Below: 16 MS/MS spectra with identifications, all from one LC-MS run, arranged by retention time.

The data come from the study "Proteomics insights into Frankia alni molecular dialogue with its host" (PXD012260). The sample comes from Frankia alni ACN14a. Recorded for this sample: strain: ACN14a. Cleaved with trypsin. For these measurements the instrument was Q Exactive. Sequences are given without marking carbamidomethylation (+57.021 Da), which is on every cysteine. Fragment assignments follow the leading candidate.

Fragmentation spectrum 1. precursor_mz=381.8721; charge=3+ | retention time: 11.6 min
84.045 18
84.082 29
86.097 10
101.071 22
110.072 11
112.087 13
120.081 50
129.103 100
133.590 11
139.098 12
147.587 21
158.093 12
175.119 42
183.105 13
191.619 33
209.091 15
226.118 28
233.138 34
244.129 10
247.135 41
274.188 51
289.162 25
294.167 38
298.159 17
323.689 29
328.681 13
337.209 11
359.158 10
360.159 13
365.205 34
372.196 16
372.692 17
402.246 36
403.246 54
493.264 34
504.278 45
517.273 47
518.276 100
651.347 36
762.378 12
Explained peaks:
ion	m/z
y1 +R	175.119
y2 +V	274.188
y4 +TE	504.278
y5 +F	651.347
b2 +RH	294.167
b2 2+	147.587
b3 +A	365.205
b3 2+	183.105
b4 +Q	493.264
b4 2+	247.135
y1-NH3	158.093
y4-NH3 2+	244.129
y6-NH3	762.378
a3	337.209
imm. E-H2O	84.045
imm. Q	101.071
imm. H	110.072
imm. R-NH3	112.087
imm. F	120.081
Peptide call: RHAQFTEVR (confidence 99%)
Mods: none | Molecular formula: C49H78N18O14 | Theoretical neutral mass: 1142.5945 Da | Share of listed intensity explained: 44% | Cleavages seen: 6 of 8 | Protein's organism: Frankia alni

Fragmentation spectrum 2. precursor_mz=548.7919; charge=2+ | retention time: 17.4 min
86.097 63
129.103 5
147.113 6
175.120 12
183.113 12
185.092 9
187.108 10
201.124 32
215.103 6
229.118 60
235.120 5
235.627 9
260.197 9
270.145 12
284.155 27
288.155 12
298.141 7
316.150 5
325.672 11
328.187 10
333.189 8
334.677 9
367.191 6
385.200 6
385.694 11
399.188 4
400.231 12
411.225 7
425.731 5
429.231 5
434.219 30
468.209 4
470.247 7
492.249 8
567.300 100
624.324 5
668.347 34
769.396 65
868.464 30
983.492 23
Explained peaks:
ion	m/z
y1 +R	175.120
y3 +SA	333.189
y4 +H	470.247
y5 +P	567.300
y5 2+	284.155
y6 +T	668.347
y6 2+	334.677
y7 +T	769.396
y7 2+	385.200
y8 +V	868.464
y9 +D	983.492
y9 2+	492.249
b2 +ID	229.118
b3 +V	328.187
b4 +T	429.231
y6-H2O 2+	325.672
y8-H2O 2+	425.731
b4-H2O	411.225
a2	201.124
int DV-CO	187.108
int DV	215.103
int PH	235.120
int DVT-H2O	298.141
int DVT	316.150
imm. L/I	86.097
Peptide call: IDVTTPHSAR (confidence 99%)
Mods: none | Molecular formula: C46H77N15O16 | Theoretical neutral mass: 1095.5673 Da | Share of listed intensity explained: 79% | Cleavages seen: 8 of 9 | Protein's organism: Frankia alni

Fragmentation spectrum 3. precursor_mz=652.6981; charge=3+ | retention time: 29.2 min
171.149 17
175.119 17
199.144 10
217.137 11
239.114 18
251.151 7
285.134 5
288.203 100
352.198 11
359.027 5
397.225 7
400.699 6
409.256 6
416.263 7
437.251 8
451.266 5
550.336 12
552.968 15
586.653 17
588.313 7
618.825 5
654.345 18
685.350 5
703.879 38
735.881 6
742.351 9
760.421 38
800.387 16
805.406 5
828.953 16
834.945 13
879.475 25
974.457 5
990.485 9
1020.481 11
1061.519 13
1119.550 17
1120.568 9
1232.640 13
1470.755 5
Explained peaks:
ion	m/z
y1 +R	175.119
y2 +L	288.203
y6 2+	397.225
y11 2+	618.825
y12 2+ +A	654.345
y13 2+ +V	703.879
y14 2+ +L	760.421
y15 2+ +H	828.953
y15 3+	552.968
y16 2+ +T	879.475
y16 3+	586.653
b2 +VV	199.144
b4 +TH	437.251
b5 +L	550.336
b16 2+	834.945
a2	171.149
a4	409.256
int TH	239.114
int HL	251.151
int THL	352.198
int VTHL	451.266
Peptide call: VVTHLVASGALDRHPDLR (confidence 99%)
Mods: none | Molecular formula: C85H142N28O25 | Theoretical neutral mass: 1955.0701 Da | Share of listed intensity explained: 71% | Cleavages seen: 9 of 17 | Protein's organism: Frankia alni
Likely interfering peptide: FHAVGTEPAASSPDGDGALR, 3+, precursor 652.31. Ions: b2 285.134, y4 416.263, y6 588.313, b7 742.351, y8 800.387, y10 974.457

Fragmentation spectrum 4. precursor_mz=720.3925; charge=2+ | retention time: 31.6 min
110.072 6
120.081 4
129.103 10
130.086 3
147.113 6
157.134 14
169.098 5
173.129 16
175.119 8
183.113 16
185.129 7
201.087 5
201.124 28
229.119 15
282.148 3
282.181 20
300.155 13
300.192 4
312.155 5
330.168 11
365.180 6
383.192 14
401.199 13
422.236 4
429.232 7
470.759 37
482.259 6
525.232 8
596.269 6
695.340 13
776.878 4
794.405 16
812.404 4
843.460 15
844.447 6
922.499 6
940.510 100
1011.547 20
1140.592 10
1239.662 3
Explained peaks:
ion	m/z
y1 +K	147.113
y8	843.460
y8 2+	422.236
y9 +P	940.510
y9 2+	470.759
y10 +A	1011.547
y11 +E	1140.592
y12 +V	1239.662
b2 +VT	201.124
b3 +V	300.192
b4 +E	429.232
y1-H2O	129.103
y1-NH3	130.086
y9-H2O	922.499
b2-H2O	183.113
b3-H2O	282.181
b5-H2O	482.259
a2	173.129
int AP	169.098
int EA	201.087
int VE	229.119
int VEA	300.155
int TVE-H2O	312.155
int TVE	330.168
int PPSQD	525.232
int PPSQDA	596.269
Peptide call: VTVEAPPSQDAVVK (confidence 90%)
Mods: none | Molecular formula: C63H106N16O22 | Theoretical neutral mass: 1438.7668 Da | Share of listed intensity explained: 76% | Cleavages seen: 6 of 13 | Protein's organism: Frankia alni

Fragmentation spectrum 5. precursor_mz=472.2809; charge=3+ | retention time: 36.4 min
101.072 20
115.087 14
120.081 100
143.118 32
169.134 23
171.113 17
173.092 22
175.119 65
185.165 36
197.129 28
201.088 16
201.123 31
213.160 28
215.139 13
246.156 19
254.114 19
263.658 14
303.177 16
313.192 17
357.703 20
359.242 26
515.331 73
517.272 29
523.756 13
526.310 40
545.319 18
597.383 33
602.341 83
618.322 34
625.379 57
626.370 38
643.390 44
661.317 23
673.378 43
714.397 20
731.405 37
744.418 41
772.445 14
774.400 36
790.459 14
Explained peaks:
ion	m/z
y1 +R	175.119
y5	515.331
y6 +Q	643.390
y7 +F	790.459
b4	526.310
b4 2+	263.658
b5 +V	625.379
b5 2+	313.192
b6 +F	772.445
a1	101.072
a5	597.383
imm. F	120.081
Peptide call: QRIQVFQGAVIR (confidence 90%)
Mods: none | Molecular formula: C63H107N21O16 | Theoretical neutral mass: 1413.8205 Da | Share of listed intensity explained: 39% | Cleavages seen: 5 of 11 | Protein's organism: Frankia alni
Likely interfering peptide: EAAAGWLAR, 2+, precursor 472.75. Ions: b2 201.088, y2 246.156, y3 359.242, y4 545.319, y5 602.341, y6 673.378, y7 744.418

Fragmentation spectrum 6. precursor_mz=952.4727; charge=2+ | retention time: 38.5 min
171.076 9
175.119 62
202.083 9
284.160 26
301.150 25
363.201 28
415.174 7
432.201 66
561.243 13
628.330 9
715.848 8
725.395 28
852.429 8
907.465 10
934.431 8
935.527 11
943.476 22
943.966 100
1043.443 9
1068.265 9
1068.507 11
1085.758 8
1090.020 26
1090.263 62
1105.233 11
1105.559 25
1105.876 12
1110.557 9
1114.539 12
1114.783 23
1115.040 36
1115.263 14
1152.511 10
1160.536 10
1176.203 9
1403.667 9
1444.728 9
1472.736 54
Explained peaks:
ion	m/z
y1 +R	175.119
y3 +PC	432.201
y4 +E	561.243
b2 +NS	202.083
b3 +V	301.150
b13	1472.736
y3-NH3	415.174
y9-NH3	1160.536
prec-H2O 2+	943.476
prec-NH3 2+	943.966
Peptide call: NSVLANQFALREEPCR (confidence 90%)
Mods: only the fixed ones | Molecular formula: C80H130N26O26S | Theoretical neutral mass: 1902.9370 Da | Share of listed intensity explained: 45% | Cleavages seen: 5 of 15 | Protein's organism: Frankia alni

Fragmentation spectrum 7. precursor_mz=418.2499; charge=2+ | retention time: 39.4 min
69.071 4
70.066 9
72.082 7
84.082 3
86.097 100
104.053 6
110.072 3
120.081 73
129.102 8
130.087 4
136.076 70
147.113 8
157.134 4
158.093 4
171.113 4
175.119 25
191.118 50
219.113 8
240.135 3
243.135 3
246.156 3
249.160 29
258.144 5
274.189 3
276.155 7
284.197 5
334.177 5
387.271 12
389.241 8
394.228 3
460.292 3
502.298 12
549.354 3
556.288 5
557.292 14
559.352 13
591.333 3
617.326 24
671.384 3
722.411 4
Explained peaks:
ion	m/z
y1 +K	147.113
y2 +E	276.155
y3 +L	389.241
y5 +GI	559.352
y6 +Y	722.411
b3 +IYG	334.177
y1-H2O	129.102
y1-NH3	130.087
y2-H2O	258.144
b6-H2O	671.384
a2	249.160
int GI	171.113
int LE	243.135
int GIL	284.197
imm. K-NH3	84.082
imm. L/I	86.097
imm. Y	136.076
Peptide call: IYGILEK (confidence 99%)
Mods: none | Molecular formula: C40H66N8O11 | Theoretical neutral mass: 834.4851 Da | Share of listed intensity explained: 50% | Cleavages seen: 6 of 6 | Protein's organism: Frankia alni

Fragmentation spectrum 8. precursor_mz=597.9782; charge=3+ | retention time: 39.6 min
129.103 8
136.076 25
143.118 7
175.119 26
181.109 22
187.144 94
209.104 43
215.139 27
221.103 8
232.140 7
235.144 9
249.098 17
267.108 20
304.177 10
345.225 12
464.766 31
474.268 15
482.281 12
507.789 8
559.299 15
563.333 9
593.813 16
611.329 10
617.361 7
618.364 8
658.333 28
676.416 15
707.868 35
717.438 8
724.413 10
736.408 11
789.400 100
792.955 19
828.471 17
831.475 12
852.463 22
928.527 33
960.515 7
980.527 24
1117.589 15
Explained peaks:
ion	m/z
y1 +R	175.119
y3 +VA	345.225
y4 +E	474.268
y9 2+	507.789
y11 2+ +GD	593.813
y12 2+ +E	658.333
y13 2+ +V	707.868
y14 2+ +Y	789.400
b2 +TL	215.139
a2	187.144
imm. Y	136.076
Peptide call: TLYVEGDRAVVDEVAR (confidence 99%)
Mods: none | Molecular formula: C77H126N22O27 | Theoretical neutral mass: 1790.9163 Da | Share of listed intensity explained: 47% | Cleavages seen: 8 of 15 | Protein's organism: Frankia alni
Likely interfering peptide: HALAGLLHQQLEHLGR, 3+, precursor 598.34. Ions: b2 209.104, y2 232.140, y4 482.281, b6 563.333, y5 611.329, b7 676.416, y6 724.413, y7 852.463, y8 980.527, y9 1117.589

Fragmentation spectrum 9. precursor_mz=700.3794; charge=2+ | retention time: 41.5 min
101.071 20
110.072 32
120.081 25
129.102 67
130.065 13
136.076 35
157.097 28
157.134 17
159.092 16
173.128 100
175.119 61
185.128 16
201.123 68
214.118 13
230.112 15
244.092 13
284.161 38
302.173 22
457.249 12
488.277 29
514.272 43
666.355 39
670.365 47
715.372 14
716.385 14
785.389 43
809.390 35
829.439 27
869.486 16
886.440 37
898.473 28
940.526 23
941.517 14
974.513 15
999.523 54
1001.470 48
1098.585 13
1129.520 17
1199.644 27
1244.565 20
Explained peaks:
ion	m/z
y1 +R	175.119
y5	457.249
y6 +G	514.272
y8 +GV	670.365
y9 +D	785.389
y10 +L	898.473
y11 +T	999.523
y12 +V	1098.585
y13 +T	1199.644
b2 +TV	201.123
b3 +T	302.173
b3-H2O	284.161
a2	173.128
int GVG	214.118
Peptide call: TVTVTLDGVGGPAGR (confidence 99%)
Mods: none | Molecular formula: C59H102N18O21 | Theoretical neutral mass: 1398.7467 Da | Share of listed intensity explained: 47% | Cleavages seen: 9 of 14 | Protein's organism: Frankia alni
Likely interfering peptide: GVDGADGYSAFSVR, 2+, precursor 700.83. Ions: b2 157.097, y6 666.355, y8 886.440, y9 1001.470, y11 1129.520

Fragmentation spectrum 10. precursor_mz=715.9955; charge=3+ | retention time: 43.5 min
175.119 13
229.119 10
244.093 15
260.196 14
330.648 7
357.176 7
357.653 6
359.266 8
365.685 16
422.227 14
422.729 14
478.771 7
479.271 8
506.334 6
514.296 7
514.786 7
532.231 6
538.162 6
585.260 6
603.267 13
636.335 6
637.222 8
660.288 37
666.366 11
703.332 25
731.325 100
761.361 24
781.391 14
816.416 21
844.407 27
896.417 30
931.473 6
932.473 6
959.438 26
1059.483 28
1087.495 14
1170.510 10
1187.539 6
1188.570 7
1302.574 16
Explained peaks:
ion	m/z
y2 +LK	260.196
y3 +V	359.266
y4 +F	506.334
y5 +C	666.366
y6 +D	781.391
y7 +D	896.417
y8 +Y	1059.483
y9 +Q	1187.539
y10 +D	1302.574
b4	532.231
b5 +A	603.267
b6 +G	660.288
b6 2+	330.648
b7 +A	731.325
b8 +I	844.407
b9 +D	959.438
b10 +Q	1087.495
y9-NH3	1170.510
b5-H2O	585.260
b7-NH3 2+	357.653
a7	703.332
a8	816.416
int ID	229.119
int DQ	244.093
int IDQ	357.176
int DDCF	538.162
Peptide call: RCNTAGAIDQYDDCFVLK (confidence 99%)
Mods: only the fixed ones | Molecular formula: C90H140N26O31S2 | Theoretical neutral mass: 2144.9619 Da | Share of listed intensity explained: 77% | Cleavages seen: 13 of 17 | Protein's organism: Frankia alni

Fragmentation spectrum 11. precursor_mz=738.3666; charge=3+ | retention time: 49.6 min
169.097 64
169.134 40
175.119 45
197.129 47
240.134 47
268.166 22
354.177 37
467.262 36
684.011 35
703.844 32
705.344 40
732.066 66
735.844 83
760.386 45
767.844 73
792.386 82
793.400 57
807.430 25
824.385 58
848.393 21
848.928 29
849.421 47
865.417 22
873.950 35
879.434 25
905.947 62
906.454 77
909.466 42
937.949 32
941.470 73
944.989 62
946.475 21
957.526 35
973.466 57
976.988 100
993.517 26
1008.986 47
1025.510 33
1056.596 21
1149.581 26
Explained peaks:
ion	m/z
y1 +R	175.119
y12 2+	767.844
y13 2+ +I	824.385
y15 2+ +NL	937.949
y16 2+ +A	973.466
y17 2+ +A	1008.986
y18 3+ +P	705.344
b2 +VP	197.129
b3 +A	268.166
b17 2+	946.475
y12-CH4SO 2+	735.844
y13-CH4SO 2+	792.386
y15-CH4SO 2+	905.947
y16-CH4SO 2+	941.470
y17-CH4SO 2+	976.988
a2	169.134
int PAA	240.134
int PAAN	354.177
int PAANL	467.262
y15-CH4SO 2+ iso1	906.454
Peptide call: VPAANLIGEEFRGM[Oxidation]NYLM[Oxidation]R (confidence 90%)
Mods: oxidation on M14 and oxidation on M18 | Molecular formula: C96H153N27O29S2 | Theoretical neutral mass: 2212.0769 Da | Share of listed intensity explained: 59% | Cleavages seen: 8 of 18 | Protein's organism: Frankia alni

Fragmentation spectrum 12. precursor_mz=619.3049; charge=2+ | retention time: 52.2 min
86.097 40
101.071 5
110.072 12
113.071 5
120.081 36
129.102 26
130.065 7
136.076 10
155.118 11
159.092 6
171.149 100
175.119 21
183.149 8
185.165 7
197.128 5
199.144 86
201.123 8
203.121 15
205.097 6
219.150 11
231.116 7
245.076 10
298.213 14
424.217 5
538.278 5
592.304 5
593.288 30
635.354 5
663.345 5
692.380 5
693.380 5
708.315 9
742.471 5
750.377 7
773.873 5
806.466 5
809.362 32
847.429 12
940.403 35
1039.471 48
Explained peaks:
ion	m/z
y1 +R	175.119
y4 +WMT	593.288
y5 +D	708.315
y6 +T	809.362
y7 +M	940.403
y8 +V	1039.471
b2 +VV	199.144
b3 +V	298.213
a2	171.149
int VM-CO	203.121
int VM	231.116
imm. W	159.092
Peptide call: VVVMTDWMTR (confidence 99%)
Mods: none | Molecular formula: C54H88N14O15S2 | Theoretical neutral mass: 1236.5995 Da | Share of listed intensity explained: 59% | Cleavages seen: 6 of 9 | Protein's organism: Frankia alni

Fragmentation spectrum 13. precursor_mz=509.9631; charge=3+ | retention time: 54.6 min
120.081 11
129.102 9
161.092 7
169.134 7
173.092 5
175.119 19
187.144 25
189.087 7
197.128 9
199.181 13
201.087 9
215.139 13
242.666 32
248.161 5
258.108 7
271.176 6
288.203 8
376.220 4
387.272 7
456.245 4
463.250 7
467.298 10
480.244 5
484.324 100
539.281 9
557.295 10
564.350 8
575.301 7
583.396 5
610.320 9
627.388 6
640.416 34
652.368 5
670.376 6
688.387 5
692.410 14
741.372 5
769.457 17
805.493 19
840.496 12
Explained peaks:
ion	m/z
y1 +R	175.119
y2 +I	288.203
y3 +V	387.272
y4 +P	484.324
y4 2+	242.666
y5 +V	583.396
y6 +G	640.416
y7 +E	769.457
y8 +A	840.496
b2 +TS	189.087
b6	575.301
b7 +L	688.387
y2-NH3	271.176
y4-NH3	467.298
b6-H2O	557.295
b7-H2O	670.376
a2	161.092
int VP-CO	169.134
int TA	173.092
int LT-CO	187.144
int VP	197.128
int AE	201.087
int LT	215.139
int AEG	258.108
Peptide call: TSLTTALAEGVPVIR (confidence 99%)
Mods: none | Molecular formula: C67H118N18O22 | Theoretical neutral mass: 1526.8668 Da | Share of listed intensity explained: 73% | Cleavages seen: 10 of 14 | Protein's organism: Frankia alni

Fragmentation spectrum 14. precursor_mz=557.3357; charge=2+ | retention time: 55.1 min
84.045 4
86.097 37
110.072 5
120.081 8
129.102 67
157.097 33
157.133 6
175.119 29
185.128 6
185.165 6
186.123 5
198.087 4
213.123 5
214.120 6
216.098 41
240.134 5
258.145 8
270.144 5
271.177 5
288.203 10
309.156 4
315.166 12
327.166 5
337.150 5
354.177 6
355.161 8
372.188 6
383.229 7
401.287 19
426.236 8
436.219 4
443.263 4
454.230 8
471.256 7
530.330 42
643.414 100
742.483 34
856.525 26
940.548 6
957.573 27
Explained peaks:
ion	m/z
y1 +R	175.119
y2 +L	288.203
y3 +I	401.287
y4 +E	530.330
y5 +L	643.414
y6 +V	742.483
y7 +N	856.525
y8 +T	957.573
b2 +GV	157.097
b3 +T	258.145
b4 +N	372.188
b5 +V	471.256
y2-NH3	271.177
y8-NH3	940.548
b3-H2O	240.134
b4-H2O	354.177
b4-NH3	355.161
b5-NH3	454.230
a2	129.102
a5	443.263
int NV-CO	186.123
int TN-H2O	198.087
int NV	214.120
int TN	216.098
int VTN	315.166
imm. E-H2O	84.045
imm. L/I	86.097
Peptide call: GVTNVLEILR (confidence 99%)
Mods: none | Molecular formula: C49H88N14O15 | Theoretical neutral mass: 1112.6554 Da | Share of listed intensity explained: 88% | Cleavages seen: 8 of 9 | Protein's organism: Frankia alni

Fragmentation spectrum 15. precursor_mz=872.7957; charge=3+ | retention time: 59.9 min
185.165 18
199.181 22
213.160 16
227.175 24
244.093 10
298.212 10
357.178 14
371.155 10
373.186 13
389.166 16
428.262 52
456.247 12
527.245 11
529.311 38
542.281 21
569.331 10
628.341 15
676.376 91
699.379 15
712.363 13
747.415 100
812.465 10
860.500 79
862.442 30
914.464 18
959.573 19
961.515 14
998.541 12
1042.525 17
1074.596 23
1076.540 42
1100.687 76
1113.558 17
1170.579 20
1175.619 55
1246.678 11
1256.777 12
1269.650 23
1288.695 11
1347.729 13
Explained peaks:
ion	m/z
y4	428.262
y5 +T	529.311
y6 +F	676.376
y7 +A	747.415
y8 +I	860.500
y9 +V	959.573
y10 +D	1074.596
y12 +AT	1246.678
y13 +T	1347.729
b2 +IL	227.175
b3 +A	298.212
b5 +ED	542.281
b8 +PFQ	914.464
b9 +Q	1042.525
b10 +A	1113.558
b11 +G	1170.579
b12 +V	1269.650
a2	199.181
int VI-CO	185.165
int VI	213.160
int PFQ	373.186
int TATD	389.166
Peptide call: ILAEDPFQQAGVTATDVIAFTPVGR (confidence 99%)
Mods: none | Molecular formula: C118H186N30O37 | Theoretical neutral mass: 2615.3595 Da | Share of listed intensity explained: 64% | Cleavages seen: 16 of 24 | Protein's organism: Frankia alni

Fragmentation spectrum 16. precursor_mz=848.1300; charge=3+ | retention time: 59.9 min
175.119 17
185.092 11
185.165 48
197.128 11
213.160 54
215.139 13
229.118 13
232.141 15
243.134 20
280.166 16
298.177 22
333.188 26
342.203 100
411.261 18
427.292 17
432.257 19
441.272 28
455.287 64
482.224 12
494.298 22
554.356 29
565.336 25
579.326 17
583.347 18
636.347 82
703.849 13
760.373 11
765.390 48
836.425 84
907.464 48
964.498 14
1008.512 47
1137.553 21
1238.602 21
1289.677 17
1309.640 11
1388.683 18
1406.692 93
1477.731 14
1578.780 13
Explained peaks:
ion	m/z
y1 +R	175.119
y2 +G	232.141
y3 +T	333.188
y4 +V	432.257
y5 +F	579.326
y6 +G	636.347
y7 +E	765.390
y8 +A	836.425
y9 +A	907.464
y10 +T	1008.512
y11 +E	1137.553
y12 +T	1238.602
y13 +A	1309.640
y14 +P	1406.692
y14 2+	703.849
y15 +A	1477.731
y16 +T	1578.780
b2 +LV	213.160
b3 +E	342.203
b4 +I	455.287
b5 +V	554.356
y14-H2O	1388.683
a2	185.165
a4	427.292
int PS	185.092
int VP	197.128
int LT	215.139
int VE	229.118
int EI	243.134
int PSL-H2O	280.166
int PSL	298.177
int PSLL	411.261
int VEIV	441.272
int PSLLTA	583.347
Peptide call: LVEIVPSLLTAPATETAAEGFVTGR (confidence 99%)
Mods: none | Molecular formula: C114H188N28O37 | Theoretical neutral mass: 2541.3690 Da | Share of listed intensity explained: 92% | Cleavages seen: 20 of 24 | Protein's organism: Frankia alni